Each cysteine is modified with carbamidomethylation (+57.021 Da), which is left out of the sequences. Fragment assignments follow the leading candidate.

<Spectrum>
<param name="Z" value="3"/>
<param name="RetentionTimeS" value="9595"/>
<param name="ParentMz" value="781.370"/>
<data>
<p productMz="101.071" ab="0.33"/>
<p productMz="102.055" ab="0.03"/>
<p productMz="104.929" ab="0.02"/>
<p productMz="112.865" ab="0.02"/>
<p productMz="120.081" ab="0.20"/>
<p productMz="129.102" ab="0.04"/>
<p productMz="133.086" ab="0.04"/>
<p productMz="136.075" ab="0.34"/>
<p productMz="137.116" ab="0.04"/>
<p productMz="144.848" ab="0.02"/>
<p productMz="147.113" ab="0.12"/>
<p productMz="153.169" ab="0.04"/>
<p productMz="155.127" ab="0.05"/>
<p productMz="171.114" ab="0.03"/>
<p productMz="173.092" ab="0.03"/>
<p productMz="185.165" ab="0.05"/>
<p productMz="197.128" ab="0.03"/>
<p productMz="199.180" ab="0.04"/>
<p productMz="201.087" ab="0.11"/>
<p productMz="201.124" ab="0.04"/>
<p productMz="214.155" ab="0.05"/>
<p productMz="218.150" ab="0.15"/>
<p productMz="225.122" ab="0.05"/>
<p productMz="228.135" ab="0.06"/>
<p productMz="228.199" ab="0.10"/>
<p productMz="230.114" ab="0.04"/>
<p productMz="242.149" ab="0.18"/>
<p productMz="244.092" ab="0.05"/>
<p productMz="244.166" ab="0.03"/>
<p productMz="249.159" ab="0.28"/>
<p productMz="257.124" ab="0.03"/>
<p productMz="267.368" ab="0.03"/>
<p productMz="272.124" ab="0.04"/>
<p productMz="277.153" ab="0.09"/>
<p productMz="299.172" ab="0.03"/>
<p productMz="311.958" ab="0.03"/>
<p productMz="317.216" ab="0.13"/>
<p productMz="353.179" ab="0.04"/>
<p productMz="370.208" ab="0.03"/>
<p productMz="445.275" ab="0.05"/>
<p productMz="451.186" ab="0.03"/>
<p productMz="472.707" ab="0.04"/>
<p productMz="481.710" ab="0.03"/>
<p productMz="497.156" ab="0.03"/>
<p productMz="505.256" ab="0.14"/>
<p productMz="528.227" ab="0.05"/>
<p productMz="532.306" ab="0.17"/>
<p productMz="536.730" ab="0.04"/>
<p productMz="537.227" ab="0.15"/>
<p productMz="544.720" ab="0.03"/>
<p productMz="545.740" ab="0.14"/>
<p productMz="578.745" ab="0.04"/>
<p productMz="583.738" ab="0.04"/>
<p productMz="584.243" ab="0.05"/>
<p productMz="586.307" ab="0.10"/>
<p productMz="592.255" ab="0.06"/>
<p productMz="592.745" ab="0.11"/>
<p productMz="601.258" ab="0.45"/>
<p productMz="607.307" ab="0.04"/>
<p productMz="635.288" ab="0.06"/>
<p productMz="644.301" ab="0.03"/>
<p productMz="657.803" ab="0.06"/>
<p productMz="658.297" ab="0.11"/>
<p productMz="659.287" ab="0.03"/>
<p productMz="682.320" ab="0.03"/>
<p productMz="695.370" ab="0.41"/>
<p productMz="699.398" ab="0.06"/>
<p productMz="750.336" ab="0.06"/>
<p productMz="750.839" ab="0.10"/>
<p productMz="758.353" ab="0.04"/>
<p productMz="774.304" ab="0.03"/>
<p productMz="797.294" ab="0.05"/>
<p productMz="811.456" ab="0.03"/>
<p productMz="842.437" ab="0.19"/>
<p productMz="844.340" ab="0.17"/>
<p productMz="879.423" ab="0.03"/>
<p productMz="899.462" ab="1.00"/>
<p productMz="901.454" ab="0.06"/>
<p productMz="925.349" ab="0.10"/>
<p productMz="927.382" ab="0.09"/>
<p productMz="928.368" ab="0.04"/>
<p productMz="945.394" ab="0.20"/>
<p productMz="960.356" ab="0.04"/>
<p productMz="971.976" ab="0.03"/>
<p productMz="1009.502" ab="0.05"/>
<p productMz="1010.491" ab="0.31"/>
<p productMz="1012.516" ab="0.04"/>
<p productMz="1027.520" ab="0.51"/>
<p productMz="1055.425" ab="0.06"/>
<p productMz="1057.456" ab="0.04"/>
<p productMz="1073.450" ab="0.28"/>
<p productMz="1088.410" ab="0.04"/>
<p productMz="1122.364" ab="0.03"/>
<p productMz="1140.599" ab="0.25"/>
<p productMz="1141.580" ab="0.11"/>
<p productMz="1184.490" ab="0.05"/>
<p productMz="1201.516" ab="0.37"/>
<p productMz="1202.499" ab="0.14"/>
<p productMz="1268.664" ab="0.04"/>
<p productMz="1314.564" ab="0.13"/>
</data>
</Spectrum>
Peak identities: {"y1+ +K": 147.113, "y2+ +A": 218.150, "y3+ +V": 317.216, "y4+ +Q": 445.275, "y5+ +S": 532.306, "y6+ +Y": 695.370, "y7+ +F": 842.437, "y8+ +G": 899.462, "y9+ +Q": 1027.520, "y10+ +L": 1140.599, "y11+ +Q": 1268.664, "b2+ +IY": 277.153, "b7+": 844.340, "b8+ +T": 945.394, "b9+ +Q": 1073.450, "b9++": 537.227, "b10+ +Q": 1201.516, "b10++": 601.258, "b11++ +L": 657.803, "b13++ +QG": 750.336, "y1-H2O+": 129.102, "y2-NH3+": 201.124, "y9-H2O+": 1009.502, "y9-NH3+": 1010.491, "y9-H2O++": 505.256, "b8-H2O+": 927.382, "b9-H2O+": 1055.425, "b9-H2O++": 528.227, "b10-NH3+": 1184.490, "b10-H2O++": 592.255, "b10-NH3++": 592.745, "a2+": 249.159, "internal VA": 171.114, "internal AT": 173.092, "internal QL-CO": 214.155, "internal QV": 228.135, "internal TQ": 230.114, "internal QL": 242.149, "internal QQ": 257.124, "internal LQG": 299.172, "internal QQL": 370.208, "imm Q": 101.071, "imm E": 102.055, "imm F": 120.081, "imm Y": 136.075, "b13++ isotope": 750.839}
Matches:
  IYEDHDATQQLQGFYSQVAK via the M+1 peak 90%
PTMs: none; Chemical formula: C104H153N27O35; Intensity explained: 73%; Backbone bonds with an ion: 14 of 19; Protein's organism: Homo sapiens; Residues the ladder does not order: I1-Y2, E3-A7

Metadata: Sample: Homo sapiens. The protein sample was treated with trypsin for digestion. Fragmented by HCD.